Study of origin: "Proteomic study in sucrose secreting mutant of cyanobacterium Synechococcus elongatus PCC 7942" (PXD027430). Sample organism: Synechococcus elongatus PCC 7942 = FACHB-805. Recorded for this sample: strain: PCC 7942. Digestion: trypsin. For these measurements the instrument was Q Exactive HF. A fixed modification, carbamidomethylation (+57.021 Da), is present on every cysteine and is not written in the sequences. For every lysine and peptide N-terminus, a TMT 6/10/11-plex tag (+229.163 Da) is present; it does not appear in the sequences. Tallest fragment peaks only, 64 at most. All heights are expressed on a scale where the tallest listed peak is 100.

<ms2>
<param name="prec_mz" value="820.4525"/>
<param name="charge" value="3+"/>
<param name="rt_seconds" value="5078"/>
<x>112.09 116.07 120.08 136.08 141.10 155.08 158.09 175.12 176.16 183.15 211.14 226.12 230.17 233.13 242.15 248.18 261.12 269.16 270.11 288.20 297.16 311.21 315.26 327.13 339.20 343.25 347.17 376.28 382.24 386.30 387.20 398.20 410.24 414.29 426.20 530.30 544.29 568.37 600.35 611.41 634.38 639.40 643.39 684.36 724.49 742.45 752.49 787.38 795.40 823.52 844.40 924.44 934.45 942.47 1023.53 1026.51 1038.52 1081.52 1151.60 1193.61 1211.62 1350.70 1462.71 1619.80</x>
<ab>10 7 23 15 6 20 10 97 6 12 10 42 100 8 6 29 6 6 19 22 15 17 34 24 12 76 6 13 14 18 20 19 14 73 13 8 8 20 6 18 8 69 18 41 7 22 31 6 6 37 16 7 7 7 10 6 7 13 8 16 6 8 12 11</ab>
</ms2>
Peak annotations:
- 175.12: y(1)
- 387.20: y(3)
- 1211.62: y(9)
- 684.36: y(11)^2+
- 1023.53: y(19)^2+
- 343.25: b(1)
- 414.29: b(2)
- 568.37: b(4)
- 639.40: b(5)
- 752.49: b(6)
- 823.52: b(7)
- 158.09: y(1)-17
- 787.38: y(6)-17
- 934.45: y(7)-17
- 1081.52: y(8)-17
- 1193.61: y(9)-18
- 1350.70: y(11)-17
- 1619.80: y(14)-17
- 315.26: a(1)
- 386.30: a(2)
- 611.41: a(5)
- 724.49: a(6)
- 155.08: int. PG
- 226.12: int. APG
- 242.15: int. GAI
- 270.11: int. PGD
- 297.16: int. APGA
- 327.13: int. PGDG
- 339.20: int. PGAI
- 410.24: int. PGAIA
- 426.20: int. PGDGV
- 112.09: imm(R-17)
- 120.08: imm(F)
- 230.17: cleaved tag
Best hit: LAPGAIAPGDGVIFFNFRPDR
Match probability: 99%
Modifications: only the fixed ones
Calculated mass: 2458.3324 Da
Precursor mass error: +1.3 ppm
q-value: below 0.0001
Source protein: 2,3-bisphosphoglycerate-independent phosphoglycerate mutase (gpmI, Q31R18)
Residues: 241-261
Species: Synechococcus elongatus
Observed mass: 2458.336 Da